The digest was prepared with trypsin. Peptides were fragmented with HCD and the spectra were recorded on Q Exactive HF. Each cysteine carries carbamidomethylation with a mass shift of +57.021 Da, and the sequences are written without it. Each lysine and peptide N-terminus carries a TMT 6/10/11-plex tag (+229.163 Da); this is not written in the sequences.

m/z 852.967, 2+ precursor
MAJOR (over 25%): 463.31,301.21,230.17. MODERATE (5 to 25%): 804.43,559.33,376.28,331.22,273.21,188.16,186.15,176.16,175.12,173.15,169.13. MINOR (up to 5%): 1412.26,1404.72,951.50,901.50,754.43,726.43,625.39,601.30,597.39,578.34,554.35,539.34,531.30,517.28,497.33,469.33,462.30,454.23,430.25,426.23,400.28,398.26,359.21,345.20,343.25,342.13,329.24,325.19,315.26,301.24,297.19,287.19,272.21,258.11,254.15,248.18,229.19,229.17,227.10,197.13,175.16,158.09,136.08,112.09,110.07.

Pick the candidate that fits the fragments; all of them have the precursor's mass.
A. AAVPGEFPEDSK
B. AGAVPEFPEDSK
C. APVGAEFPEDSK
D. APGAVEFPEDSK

Choice C, APVGAEFPEDSK.

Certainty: very high
Ion assignments:
ion	m/z
cleaved tag	230.17
PVG internal	254.15
GAE internal	258.11
a(1)	273.21
b(1)	301.21
PVGA internal	325.19
PED internal	342.13
y(1)	376.28
b(2)	398.26
PVGAE internal	454.23
y(2)	463.31
a(3)	469.33
b(3)	497.33
b(4)	554.35
y(3)	578.34
a(5)	597.39
PVGAEF internal	601.30
b(5)	625.39
a(6)	726.43
b(6)	754.43
y(5)	804.43
b(7)	901.50
y(6)	951.50
y(11)	1404.72